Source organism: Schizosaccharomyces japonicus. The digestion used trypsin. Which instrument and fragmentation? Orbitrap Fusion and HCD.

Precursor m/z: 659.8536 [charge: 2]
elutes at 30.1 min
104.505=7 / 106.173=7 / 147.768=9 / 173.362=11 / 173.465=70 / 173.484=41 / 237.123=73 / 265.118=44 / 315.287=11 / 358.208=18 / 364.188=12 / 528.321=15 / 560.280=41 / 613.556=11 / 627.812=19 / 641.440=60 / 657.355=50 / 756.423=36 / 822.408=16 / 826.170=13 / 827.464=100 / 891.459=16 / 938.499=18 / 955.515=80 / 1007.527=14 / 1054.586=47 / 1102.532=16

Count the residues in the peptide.
Its length is 12 residues.

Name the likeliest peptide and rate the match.
  TYVQAVEVANPK	0.99

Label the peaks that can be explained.
237.12 (a2), 265.12 (b2), 358.21 (y3), 364.19 (b3), 528.32 (y5), 657.36 (y6), 756.42 (y7), 827.46 (y8), 938.50 (y9-17), 955.52 (y9), 1054.59 (y10)

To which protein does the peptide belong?
60S ribosomal protein L31 (rpl31a, B6K133), residues 103 to 114 (shared; other genes: 1).